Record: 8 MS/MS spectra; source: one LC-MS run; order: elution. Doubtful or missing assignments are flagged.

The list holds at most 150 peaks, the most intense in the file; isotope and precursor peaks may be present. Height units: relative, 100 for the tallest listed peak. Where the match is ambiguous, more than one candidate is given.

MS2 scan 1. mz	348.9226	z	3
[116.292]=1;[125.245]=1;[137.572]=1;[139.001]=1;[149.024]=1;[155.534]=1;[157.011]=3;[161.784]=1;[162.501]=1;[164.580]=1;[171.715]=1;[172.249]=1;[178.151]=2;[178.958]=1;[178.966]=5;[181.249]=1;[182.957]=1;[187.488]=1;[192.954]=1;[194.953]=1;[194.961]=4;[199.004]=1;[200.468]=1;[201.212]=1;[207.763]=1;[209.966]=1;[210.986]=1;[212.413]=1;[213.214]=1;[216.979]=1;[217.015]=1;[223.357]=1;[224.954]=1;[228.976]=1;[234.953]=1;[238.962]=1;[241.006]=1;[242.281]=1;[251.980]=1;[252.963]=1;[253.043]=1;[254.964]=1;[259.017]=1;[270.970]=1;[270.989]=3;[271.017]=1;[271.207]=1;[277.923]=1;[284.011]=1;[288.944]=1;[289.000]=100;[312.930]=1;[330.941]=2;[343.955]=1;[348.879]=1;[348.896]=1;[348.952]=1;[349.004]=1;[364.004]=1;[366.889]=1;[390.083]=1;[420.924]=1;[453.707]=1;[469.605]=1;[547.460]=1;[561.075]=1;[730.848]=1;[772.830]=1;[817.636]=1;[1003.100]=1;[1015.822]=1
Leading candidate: none found

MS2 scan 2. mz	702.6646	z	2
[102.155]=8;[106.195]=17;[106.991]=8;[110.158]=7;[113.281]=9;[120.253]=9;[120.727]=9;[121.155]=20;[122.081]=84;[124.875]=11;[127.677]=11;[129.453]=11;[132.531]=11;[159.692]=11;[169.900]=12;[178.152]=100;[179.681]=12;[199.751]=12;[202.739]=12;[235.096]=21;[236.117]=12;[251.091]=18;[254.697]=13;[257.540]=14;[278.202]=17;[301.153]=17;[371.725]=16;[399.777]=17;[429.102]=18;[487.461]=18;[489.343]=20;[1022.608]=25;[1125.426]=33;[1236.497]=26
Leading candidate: no peptide assigned

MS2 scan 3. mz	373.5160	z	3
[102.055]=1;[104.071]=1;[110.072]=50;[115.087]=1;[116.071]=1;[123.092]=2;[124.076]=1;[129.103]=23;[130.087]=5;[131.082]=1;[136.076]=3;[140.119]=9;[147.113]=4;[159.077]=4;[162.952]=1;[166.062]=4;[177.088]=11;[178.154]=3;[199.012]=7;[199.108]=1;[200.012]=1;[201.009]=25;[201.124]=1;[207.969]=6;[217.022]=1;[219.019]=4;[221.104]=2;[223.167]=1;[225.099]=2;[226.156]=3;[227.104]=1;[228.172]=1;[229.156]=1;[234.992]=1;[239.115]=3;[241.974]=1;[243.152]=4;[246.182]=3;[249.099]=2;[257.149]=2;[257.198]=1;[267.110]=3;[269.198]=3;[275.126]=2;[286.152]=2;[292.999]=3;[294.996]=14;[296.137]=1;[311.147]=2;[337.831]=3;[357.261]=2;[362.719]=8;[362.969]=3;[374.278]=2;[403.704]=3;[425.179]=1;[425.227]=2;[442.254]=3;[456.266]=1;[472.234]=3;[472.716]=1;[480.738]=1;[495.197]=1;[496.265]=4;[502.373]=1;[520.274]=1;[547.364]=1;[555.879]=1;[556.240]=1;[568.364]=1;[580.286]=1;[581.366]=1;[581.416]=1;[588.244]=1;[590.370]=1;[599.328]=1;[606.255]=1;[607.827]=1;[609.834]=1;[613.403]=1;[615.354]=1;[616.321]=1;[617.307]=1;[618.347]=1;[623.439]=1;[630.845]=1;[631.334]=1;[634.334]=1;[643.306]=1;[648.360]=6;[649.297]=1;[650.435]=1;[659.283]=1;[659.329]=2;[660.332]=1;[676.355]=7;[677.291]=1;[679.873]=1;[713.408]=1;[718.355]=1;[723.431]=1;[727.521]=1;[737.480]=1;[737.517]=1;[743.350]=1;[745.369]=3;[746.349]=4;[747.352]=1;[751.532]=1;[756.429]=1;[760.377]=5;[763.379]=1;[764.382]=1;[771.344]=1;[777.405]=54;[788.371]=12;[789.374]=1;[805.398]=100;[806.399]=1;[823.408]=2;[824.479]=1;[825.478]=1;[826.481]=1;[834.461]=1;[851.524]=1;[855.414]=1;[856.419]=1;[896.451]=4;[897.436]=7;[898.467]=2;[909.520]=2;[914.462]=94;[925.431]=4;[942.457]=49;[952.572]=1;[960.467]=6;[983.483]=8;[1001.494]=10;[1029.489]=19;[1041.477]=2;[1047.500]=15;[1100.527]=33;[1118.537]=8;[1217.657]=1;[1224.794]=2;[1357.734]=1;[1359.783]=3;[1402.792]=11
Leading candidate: RERAYEHSA
Conf.: 0.99
Backbone bonds with an ion: 7 of 8
Ions assigned:
y2+ 177.088
y5+ 606.255
y6+ 677.291
b2+ 286.152
b3+ 442.254
b4++ 257.149
b5+ 676.355
b6+ 805.398
b7+ 942.457
b8+ 1029.489
y2-H2O+ 159.077
y3-H2O+ 296.137
y4-H2O+ 425.179
y5-H2O+ 588.244
y6-H2O+ 659.283
y8-H2O++ 472.716
b3-NH3+ 425.227
b4-NH3+ 496.265
b5-NH3+ 659.329
b6-NH3+ 788.371
b7-NH3+ 925.431
a5+ 648.360
a6+ 777.405
a7+ 914.462
a8+ 1001.494
prec+ 1118.537
imm(E) 102.055
imm(H) 110.072
imm(Y) 136.076
b5-NH3+ isotope 660.332
b6-NH3+ isotope 789.374
b6+ isotope 806.399

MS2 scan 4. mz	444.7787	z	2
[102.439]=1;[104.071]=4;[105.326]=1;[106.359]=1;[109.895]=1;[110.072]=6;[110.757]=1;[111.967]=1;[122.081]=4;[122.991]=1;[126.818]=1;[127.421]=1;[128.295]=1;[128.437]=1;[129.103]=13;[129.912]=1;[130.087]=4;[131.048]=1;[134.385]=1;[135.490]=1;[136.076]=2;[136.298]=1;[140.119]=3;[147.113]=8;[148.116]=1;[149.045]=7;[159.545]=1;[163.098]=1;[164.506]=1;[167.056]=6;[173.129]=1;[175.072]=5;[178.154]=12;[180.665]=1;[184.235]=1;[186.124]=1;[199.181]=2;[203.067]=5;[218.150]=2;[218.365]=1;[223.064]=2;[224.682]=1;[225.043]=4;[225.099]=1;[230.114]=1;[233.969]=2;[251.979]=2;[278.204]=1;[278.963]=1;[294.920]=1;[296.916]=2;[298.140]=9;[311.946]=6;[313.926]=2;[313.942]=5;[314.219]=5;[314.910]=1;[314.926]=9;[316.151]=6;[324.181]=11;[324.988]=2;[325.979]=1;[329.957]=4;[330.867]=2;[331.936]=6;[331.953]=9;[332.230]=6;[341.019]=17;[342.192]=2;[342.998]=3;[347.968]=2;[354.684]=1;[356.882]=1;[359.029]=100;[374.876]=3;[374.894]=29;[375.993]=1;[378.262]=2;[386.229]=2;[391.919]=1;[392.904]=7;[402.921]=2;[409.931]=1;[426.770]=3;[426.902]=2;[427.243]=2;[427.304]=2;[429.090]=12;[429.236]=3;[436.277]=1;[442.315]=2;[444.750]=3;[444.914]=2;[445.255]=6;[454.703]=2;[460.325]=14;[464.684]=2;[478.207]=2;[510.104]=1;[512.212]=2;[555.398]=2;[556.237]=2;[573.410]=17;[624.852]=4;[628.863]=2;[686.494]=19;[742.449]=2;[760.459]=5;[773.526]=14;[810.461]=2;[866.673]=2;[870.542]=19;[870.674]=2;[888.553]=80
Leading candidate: DSLIKGKK
Conf.: 0.98
Backbone bonds with an ion: 6 of 7
Ions assigned:
y1+ 147.113
y3+ 332.230
y4+ 460.325
y5+ 573.410
y6+ 686.494
y7+ 773.526
b2+ 203.067
b3+ 316.151
b4+ 429.236
b7+ 742.449
y1-H2O+ 129.103
y1-NH3+ 130.087
y3-H2O+ 314.219
y4-H2O+ 442.315
y7-H2O++ 378.262
b3-H2O+ 298.140
a2+ 175.072
prec+ 888.553
y1+ isotope 148.116

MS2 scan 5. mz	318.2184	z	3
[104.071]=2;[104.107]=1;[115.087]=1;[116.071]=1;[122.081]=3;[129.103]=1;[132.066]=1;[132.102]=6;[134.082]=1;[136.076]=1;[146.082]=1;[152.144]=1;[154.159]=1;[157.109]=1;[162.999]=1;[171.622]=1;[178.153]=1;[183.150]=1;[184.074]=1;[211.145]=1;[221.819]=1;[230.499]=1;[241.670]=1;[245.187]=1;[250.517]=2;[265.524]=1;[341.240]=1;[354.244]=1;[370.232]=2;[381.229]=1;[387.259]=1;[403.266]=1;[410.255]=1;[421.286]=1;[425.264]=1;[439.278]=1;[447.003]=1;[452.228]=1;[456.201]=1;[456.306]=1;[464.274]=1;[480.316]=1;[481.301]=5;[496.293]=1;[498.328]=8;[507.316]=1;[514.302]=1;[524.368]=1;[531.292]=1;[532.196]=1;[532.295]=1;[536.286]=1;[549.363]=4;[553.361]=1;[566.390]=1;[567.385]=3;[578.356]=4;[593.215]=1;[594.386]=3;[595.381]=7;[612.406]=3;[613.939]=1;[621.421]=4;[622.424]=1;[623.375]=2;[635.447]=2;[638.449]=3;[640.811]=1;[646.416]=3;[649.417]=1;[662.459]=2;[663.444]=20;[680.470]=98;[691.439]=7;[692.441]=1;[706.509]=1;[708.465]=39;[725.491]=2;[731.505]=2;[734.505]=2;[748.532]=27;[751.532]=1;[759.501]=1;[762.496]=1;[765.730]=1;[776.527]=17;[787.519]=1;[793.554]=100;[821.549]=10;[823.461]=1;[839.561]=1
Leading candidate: RRGKPLIL
Conf.: 0.95
Backbone bonds with an ion: 6 of 7
Ions assigned:
y1+ 132.102
y2+ 245.187
b2++ 157.109
b3+ 370.232
b4+ 498.328
b5+ 595.381
b6+ 708.465
b7+ 821.549
y5-NH3+ 566.390
b4-H2O+ 480.316
b4-NH3+ 481.301
b5-NH3+ 578.356
b6-NH3+ 691.439
a5+ 567.385
a6+ 680.470
a7+ 793.554
internal-RGKP 439.278
b6-NH3+ isotope 692.441

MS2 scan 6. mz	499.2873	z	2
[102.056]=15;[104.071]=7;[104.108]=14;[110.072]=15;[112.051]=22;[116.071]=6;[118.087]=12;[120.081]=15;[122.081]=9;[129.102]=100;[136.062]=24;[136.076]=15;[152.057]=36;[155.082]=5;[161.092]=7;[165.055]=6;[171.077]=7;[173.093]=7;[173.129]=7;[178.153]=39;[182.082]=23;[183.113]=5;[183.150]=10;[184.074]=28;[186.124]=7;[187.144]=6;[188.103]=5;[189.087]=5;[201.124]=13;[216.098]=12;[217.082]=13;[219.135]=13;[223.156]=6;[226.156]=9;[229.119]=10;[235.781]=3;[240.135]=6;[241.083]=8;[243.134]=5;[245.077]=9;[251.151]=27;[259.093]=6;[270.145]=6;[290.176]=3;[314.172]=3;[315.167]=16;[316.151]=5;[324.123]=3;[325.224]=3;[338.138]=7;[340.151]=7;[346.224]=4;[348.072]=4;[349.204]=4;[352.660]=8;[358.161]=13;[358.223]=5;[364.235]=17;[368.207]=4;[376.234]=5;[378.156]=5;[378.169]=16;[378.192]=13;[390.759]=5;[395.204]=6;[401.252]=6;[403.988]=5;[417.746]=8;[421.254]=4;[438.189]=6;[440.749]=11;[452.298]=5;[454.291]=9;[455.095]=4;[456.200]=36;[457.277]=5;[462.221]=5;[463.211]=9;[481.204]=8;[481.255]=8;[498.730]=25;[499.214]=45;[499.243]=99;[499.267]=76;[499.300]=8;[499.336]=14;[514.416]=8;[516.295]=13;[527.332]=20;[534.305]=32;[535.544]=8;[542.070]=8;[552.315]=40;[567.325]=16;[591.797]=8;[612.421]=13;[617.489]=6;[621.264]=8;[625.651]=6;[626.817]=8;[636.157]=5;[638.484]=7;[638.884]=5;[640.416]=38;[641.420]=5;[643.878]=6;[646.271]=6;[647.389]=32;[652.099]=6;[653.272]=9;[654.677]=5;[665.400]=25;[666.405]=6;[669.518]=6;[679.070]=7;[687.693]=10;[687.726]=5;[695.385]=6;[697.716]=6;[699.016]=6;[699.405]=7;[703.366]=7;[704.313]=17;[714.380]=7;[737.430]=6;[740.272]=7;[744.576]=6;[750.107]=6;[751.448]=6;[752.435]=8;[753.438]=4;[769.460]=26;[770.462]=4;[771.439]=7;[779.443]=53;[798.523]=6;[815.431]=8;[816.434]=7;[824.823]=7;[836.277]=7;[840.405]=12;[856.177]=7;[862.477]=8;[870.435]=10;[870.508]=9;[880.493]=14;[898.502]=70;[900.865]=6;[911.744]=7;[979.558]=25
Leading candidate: HLISTINTV
Conf.: 0.95
Backbone bonds with an ion: 6 of 8
Ions assigned:
y1+ 118.087
y2+ 219.135
b2+ 251.151
b3+ 364.235
b5+ 552.315
b6+ 665.400
b7+ 779.443
b8+ 880.493
b8++ 440.749
y2-H2O+ 201.124
y3-H2O+ 315.167
y3-NH3+ 316.151
b3-H2O+ 346.224
b5-H2O+ 534.305
b6-H2O+ 647.389
b8-H2O+ 862.477
a2+ 223.156
a7+ 751.448
imm(H) 110.072
b6+ isotope 666.405

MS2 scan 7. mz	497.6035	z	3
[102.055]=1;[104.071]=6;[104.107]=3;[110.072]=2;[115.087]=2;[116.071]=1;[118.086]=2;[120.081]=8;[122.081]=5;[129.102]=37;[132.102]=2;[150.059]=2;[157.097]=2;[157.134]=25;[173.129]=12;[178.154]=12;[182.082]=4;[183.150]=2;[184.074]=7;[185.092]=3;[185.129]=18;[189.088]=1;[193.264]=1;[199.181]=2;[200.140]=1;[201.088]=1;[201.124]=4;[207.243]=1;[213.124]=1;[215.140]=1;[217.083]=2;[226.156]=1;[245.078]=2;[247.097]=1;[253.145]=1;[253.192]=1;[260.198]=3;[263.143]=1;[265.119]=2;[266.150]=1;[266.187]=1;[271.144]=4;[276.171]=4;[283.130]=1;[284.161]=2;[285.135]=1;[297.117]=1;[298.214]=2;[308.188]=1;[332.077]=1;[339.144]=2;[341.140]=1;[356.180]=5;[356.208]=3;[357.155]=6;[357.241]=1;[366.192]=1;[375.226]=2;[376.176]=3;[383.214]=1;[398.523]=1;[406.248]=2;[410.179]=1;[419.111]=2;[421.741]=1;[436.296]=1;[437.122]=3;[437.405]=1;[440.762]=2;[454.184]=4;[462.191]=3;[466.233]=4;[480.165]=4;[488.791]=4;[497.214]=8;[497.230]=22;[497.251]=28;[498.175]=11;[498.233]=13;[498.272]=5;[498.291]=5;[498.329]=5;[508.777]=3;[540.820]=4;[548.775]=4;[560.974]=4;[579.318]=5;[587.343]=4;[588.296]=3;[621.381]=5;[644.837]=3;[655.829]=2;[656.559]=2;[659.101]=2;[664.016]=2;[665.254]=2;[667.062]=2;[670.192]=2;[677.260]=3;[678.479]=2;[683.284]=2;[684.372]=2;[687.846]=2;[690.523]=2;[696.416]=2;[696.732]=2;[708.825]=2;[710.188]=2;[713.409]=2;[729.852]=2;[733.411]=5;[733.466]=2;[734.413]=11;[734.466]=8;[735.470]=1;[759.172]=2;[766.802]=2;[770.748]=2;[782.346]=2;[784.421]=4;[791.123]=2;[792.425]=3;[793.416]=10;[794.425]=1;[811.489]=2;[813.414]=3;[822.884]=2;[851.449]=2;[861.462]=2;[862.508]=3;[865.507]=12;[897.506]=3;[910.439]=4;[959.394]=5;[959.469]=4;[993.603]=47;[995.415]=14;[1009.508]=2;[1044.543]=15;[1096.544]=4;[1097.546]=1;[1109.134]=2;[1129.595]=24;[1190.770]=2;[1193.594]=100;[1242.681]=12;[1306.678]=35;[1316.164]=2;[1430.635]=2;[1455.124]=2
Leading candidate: ALLPSVKEDKM(+15.99)LM
Conf.: 0.90
Backbone bonds with an ion: 9 of 12
Ions assigned:
y1+ 150.059
y2+ 263.143
y3+ 410.179
y6+ 782.346
y7+ 910.439
y8+ 1009.508
y9+ 1096.544
y9++ 548.775
y10+ 1193.594
y11+ 1306.678
b2+ 185.129
b3+ 298.214
y10-CH4SO+ 1129.595
y10-H2O++ 588.296
y11-CH4SO+ 1242.681
y11-H2O++ 644.837
a2+ 157.134
internal-PSV-H2O 266.150
internal-PSV 284.161
imm(E) 102.055
y9+ isotope 1097.546

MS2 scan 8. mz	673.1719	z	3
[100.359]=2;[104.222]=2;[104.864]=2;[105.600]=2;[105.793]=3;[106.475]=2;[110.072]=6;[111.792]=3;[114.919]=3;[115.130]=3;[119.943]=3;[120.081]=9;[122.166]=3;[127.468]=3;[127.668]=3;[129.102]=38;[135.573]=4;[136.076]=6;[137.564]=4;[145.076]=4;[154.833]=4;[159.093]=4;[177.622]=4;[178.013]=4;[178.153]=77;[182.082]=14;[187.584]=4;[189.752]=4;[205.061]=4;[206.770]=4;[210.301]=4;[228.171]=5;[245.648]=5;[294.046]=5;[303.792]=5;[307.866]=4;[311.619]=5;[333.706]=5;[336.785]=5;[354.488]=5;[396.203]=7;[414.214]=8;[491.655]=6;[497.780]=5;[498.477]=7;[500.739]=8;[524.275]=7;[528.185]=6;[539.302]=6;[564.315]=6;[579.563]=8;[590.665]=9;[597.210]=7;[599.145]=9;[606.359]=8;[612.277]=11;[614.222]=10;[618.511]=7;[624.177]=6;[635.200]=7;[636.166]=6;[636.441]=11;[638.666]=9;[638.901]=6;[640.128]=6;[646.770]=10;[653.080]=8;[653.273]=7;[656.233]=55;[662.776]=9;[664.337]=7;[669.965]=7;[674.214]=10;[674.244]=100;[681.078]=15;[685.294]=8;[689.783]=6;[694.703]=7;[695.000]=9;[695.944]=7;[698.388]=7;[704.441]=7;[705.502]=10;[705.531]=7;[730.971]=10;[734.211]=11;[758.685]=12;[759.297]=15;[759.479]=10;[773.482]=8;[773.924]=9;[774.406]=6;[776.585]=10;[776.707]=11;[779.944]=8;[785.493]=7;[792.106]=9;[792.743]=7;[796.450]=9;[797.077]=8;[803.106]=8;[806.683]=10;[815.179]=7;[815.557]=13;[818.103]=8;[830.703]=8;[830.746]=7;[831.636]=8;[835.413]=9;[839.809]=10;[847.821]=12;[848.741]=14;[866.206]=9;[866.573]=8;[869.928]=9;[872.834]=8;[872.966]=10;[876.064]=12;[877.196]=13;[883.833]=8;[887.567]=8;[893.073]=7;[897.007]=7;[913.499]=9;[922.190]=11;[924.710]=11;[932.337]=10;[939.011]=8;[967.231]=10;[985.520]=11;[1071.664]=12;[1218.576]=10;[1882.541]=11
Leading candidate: no confident match

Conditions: The sample was prepared from Homo sapiens. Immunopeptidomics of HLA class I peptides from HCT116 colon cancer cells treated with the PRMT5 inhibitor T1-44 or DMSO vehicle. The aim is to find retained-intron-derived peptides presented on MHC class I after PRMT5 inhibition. Sample conditions: strain: HCT116; material: colon cancer cells. Note that the peptides were measured with no protease digestion. Mass spectrometer: Orbitrap Fusion Lumos.